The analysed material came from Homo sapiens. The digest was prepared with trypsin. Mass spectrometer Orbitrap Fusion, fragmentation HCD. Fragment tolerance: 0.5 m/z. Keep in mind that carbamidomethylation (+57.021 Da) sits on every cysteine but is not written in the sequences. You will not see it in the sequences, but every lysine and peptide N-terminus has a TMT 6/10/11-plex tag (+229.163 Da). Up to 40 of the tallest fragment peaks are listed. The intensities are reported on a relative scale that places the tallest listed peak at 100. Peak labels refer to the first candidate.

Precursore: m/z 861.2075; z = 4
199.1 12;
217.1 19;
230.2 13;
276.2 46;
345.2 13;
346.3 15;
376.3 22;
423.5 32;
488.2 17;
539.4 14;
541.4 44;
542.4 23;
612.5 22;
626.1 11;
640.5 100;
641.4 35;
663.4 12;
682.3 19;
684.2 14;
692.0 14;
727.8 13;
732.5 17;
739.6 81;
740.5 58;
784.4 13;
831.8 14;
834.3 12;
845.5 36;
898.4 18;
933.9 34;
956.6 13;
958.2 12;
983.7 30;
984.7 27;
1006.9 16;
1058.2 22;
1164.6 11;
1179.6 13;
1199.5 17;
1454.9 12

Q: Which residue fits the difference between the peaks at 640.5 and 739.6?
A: The gap equals 99.1 and corresponds to valine (V), which has a residue mass of 99.1.

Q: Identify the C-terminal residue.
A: Arginine [R].

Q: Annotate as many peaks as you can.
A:
- 276.2: y2
- 488.2: y4
- 845.5: y5
- 423.5: y5²⁺
- 692.0: y10²⁺
- 727.8: y11²⁺
- 898.4: y14²⁺
- 933.9: y15²⁺
- 345.2: b1
- 541.4: b3
- 640.5: b4
- 739.6: b5
- 983.7: b7
- 612.5: a4
- 641.4: b4 isotope

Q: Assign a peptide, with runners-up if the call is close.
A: {"DPVVVPFPTM(+15.99)TFAEVLATYGTDKPDTR": "very strong"}

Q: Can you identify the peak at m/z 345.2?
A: The ion at m/z 345.2 is b1, corresponding to the first residue (D), charge 1+.

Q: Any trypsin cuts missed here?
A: Missed cleavages: none.

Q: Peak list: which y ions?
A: y2, y4, y5, y10, y11, y14 and y15.

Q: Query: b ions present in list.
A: b1, b3, b4, b5 and b7.